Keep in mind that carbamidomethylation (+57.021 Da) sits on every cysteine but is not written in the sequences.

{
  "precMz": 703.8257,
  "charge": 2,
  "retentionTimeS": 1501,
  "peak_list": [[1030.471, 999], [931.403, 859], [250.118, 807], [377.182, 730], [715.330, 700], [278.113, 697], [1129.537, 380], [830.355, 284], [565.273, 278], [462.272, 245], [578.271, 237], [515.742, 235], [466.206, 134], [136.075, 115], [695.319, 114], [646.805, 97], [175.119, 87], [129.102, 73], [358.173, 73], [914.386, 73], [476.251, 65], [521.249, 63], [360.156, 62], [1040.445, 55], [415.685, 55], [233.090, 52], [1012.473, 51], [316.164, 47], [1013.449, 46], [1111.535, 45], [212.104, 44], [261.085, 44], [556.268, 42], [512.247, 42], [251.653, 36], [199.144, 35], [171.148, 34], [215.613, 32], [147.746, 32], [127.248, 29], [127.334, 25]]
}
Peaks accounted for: 136.075 (Y immonium), 171.148 (int. VV-CO), 175.119 (y1+), 199.144 (int. VV), 250.118 (a2+), 261.085 (b2-NH3+), 278.113 (b2+), 360.156 (b3-NH3+), 377.182 (b3+), 415.685 (y7++), 466.206 (y8++), 476.251 (b4+), 515.742 (y9++), 521.249 (y4+), 556.268 (y10-H2O++), 565.273 (y10++), 578.271 (y5+), 646.805 (y11++), 695.319 (precursor-NH3++), 715.330 (y6+), 830.355 (y7+), 914.386 (y8-NH3+), 931.403 (y8+), 1013.449 (y9-NH3+), 1030.471 (y9+), 1111.535 (y10-H2O+), 1129.537 (y10+)
Ranking: {"NYVVTDHGSCVR": "firm"}
Modified residues: only the fixed ones
Formula: C58H91N19O20S
Error: -2.8 ppm
Matched intensity: 90%
Bond coverage: 9 of 11
Source protein: Epidermal growth factor receptor (EGFR, P00533)
Location: 298-309
Organism: Homo sapiens
Observed mass: 1405.637 Da
Order not fixed by the main ion series: S9-V11

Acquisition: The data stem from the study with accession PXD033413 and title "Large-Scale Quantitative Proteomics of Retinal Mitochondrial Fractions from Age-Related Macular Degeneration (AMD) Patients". Sample from Homo sapiens. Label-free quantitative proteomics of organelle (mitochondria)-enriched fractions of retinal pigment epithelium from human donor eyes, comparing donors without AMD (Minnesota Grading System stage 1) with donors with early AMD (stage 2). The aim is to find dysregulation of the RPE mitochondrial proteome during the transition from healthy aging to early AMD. Conditions of this sample: material: retinal pigment epithelium, organelle-enriched fraction; clinical group: early AMD (Minnesota Grading System stage 2). Proteolysis was carried out with trypsin. Run on Orbitrap Fusion Lumos.